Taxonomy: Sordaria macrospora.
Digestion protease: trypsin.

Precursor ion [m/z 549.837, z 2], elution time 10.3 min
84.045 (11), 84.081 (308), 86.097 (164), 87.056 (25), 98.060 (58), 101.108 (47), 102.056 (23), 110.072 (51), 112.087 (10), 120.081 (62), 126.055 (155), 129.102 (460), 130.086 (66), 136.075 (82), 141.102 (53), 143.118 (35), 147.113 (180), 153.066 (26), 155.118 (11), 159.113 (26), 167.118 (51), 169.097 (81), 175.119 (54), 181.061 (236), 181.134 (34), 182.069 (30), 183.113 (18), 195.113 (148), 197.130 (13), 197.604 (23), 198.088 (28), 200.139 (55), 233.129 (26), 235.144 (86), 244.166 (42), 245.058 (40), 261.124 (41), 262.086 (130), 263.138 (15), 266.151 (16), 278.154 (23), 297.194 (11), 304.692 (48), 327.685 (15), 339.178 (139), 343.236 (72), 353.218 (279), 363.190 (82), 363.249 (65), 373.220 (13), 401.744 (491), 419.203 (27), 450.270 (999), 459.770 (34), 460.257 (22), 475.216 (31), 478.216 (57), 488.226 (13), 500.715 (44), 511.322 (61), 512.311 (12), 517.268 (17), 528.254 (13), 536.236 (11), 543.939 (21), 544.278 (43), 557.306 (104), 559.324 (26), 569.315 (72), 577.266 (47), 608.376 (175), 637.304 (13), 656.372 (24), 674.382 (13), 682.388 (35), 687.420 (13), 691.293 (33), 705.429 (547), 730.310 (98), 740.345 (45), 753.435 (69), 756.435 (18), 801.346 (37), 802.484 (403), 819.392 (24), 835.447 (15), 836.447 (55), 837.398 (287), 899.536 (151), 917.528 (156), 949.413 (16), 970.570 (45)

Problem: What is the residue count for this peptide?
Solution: Residues: 11.

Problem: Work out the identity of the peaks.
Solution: 84.081 = immonium K-NH3, 101.108 = a_1, 129.102 = y_1-H2O, 130.086 = y_1-NH3, 141.102 = internal-AP-CO, 147.113 = y_1, 167.118 = internal-PP-CO, 169.097 = internal-AP, 183.113 = b_2-NH3, 195.113 = internal-PP, 197.130 = internal-PV, 200.139 = b_2, 266.151 = internal-APP, 297.194 = b_3, 304.692 = y_6 2+, 343.236 = y_3, 353.218 = y_7 2+, 401.744 = y_8 2+, 450.270 = y_9 2+, 460.257 = internal-PPPPA, 511.322 = y_5, 557.306 = internal-PPPPPA, 559.324 = internal-PPPAPV, 608.376 = y_6, 705.429 = y_7, 756.435 = b_8, 802.484 = y_8, 899.536 = y_9, 970.570 = y_10

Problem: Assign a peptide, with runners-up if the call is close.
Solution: KAPPPPPAPVK
Reliability: 0.99
Probable co-eluting peptide: NM(+15.99)PYVDTDK (2+, m/z 549.74): 262.086 = b_2, 363.190 = y_3, 478.216 = y_4, 740.345 = y_6, 837.398 = y_7